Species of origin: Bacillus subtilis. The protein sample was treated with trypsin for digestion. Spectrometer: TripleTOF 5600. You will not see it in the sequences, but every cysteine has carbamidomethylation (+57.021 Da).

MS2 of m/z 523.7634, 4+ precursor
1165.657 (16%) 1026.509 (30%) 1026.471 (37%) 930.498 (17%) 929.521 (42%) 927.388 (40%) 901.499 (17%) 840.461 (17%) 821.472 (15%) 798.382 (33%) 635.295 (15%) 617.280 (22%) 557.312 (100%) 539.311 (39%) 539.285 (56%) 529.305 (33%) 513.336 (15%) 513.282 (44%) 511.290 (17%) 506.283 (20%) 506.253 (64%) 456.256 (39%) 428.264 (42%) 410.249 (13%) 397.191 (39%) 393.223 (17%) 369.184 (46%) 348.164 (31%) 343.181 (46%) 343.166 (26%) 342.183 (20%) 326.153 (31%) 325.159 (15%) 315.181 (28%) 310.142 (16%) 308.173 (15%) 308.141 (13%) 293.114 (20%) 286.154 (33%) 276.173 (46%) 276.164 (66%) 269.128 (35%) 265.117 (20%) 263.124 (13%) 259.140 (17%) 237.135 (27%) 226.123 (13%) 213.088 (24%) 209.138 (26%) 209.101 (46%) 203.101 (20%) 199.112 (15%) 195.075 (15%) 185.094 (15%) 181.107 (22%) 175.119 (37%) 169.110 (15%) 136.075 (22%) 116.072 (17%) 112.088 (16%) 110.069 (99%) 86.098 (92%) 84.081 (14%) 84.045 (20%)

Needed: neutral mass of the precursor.
M = (m/z − 1.00728) × 4 = 2091.024 Da.

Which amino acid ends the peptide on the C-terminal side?
Arginine, written R.

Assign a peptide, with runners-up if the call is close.
ERGITISTAHVEYETETR (prob. 99%)

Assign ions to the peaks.
ion	m/z
y1	175.119
y2	276.164
y4	506.253
y5	635.295
y7	927.388
y8	1026.471
b2	286.154
b3	343.166
b4	456.256
b5	557.312
b9	929.521
y2-NH3	259.140
y5-H2O	617.280
b2-NH3	269.128
b3-H2O	325.159
b5-H2O	539.285
b8-H2O	840.461
a3	315.181
a5	529.305
int. AH-CO	181.107
int. AH	209.101
int. HV-CO	209.138
int. HV	237.135
int. EY-CO	265.117
int. EY	293.114
int. AHV	308.173
imm E-H2O	84.045
imm L/I	86.098
imm H	110.069
imm R-NH3	112.088
imm Y	136.075

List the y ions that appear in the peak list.
y1, y2, y4, y5, y7 and y8.